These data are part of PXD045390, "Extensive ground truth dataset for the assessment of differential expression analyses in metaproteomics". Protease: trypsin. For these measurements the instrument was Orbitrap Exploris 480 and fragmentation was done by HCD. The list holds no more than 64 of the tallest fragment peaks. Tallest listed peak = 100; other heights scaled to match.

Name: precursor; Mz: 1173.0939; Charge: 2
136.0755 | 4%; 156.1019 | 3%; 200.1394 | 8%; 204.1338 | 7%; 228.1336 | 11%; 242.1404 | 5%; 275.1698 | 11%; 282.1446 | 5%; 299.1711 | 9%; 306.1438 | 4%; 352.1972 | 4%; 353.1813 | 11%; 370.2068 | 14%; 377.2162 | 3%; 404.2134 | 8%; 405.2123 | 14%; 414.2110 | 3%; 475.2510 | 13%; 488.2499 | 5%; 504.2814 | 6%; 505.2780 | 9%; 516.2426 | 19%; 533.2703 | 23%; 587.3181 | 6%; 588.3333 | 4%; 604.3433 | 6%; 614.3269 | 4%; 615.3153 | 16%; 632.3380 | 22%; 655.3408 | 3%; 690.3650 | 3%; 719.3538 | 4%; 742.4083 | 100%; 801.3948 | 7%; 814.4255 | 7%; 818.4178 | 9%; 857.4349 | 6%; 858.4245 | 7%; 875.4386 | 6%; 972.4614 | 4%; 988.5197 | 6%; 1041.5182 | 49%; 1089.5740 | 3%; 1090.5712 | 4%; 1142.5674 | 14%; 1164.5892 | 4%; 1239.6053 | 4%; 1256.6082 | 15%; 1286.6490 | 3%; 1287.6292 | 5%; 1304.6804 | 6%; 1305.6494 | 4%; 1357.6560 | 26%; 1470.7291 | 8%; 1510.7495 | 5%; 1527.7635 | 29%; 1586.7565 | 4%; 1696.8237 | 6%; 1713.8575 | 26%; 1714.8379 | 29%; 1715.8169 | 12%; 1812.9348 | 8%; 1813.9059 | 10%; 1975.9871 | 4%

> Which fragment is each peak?
136.0755 = immonium Y | 200.1394 = a2 | 204.1338 = y2 | 228.1336 = b2 | 275.1698 = y3 | 282.1446 = b3-NH3 | 299.1711 = b3 | 306.1438 = AAY internal | 352.1972 = b4-H2O | 353.1813 = b4-NH3 | 370.2068 = b4 | 404.2134 = y4 | 405.2123 = VAAY internal | 475.2510 = y5 | 505.2780 = a5 | 516.2426 = b5-NH3 | 533.2703 = b5 | 588.3333 = y6 | 604.3433 = a6 | 614.3269 = b6-H2O | 615.3153 = b6-NH3 | 632.3380 = b6 | 742.4083 = y8 | 801.3948 = b7-NH3 | 818.4178 = b7 | 857.4349 = y9 | 875.4386 = b8 | 988.5197 = b9 | 1041.5182 = y11 | 1089.5740 = b10 | 1090.5712 = b10 isotope | 1142.5674 = y12 | 1256.6082 = y13 | 1286.6490 = b12-H2O | 1287.6292 = b12-NH3 | 1357.6560 = y14 | 1470.7291 = y15 | 1527.7635 = y16 | 1586.7565 = b15-NH3 | 1696.8237 = y17-NH3 | 1975.9871 = y19

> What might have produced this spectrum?
QVAAYVWGLTNTPSDPGLAEAGK
Posterior probability: 0.99

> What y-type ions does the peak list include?
y2, y3, y4, y5, y6, y8, y9, y11, y12, y13, y14, y15, y16 and y19.

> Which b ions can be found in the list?
b2, b3, b4, b5, b6, b7, b8, b9 and b10.

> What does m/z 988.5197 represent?
The signal at m/z 988.5197 is annotated b9: the first 9 residues (QVAAYVWGL), charge 1+.